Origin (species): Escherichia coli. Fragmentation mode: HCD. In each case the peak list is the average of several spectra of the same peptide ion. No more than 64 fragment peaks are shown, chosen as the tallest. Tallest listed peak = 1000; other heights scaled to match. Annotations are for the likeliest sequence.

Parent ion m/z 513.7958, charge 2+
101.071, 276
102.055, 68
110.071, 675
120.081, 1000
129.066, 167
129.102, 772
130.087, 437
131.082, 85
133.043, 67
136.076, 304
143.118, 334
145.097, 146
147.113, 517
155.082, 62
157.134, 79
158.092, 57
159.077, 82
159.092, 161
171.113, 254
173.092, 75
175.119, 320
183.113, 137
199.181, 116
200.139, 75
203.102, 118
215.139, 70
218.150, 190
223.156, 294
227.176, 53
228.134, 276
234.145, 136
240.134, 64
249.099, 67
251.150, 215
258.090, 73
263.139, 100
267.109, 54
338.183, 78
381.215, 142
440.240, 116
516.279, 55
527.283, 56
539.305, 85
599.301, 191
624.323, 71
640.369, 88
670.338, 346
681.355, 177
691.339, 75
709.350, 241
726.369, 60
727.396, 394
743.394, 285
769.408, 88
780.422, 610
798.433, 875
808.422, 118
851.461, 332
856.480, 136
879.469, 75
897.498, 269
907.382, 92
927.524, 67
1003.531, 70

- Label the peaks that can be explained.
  {"175.119": "y1", "440.240": "y3", "539.305": "y4", "743.394": "y6", "856.480": "y7", "927.524": "y8", "171.113": "b2", "158.092": "y1-17", "726.369": "y6-17", "143.118": "a2", "101.071": "Q immonium", "110.071": "H immonium", "120.081": "F immonium"}

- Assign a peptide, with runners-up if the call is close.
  {"VALGFVHQR": "99%"}

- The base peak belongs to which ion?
  Ion F immonium is the peak at m/z 120.081: the immonium ion of phenylalanine.

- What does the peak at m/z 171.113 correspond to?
  Peak at m/z 171.113, assigned b2: the first 2 residues (VA), charge 1+.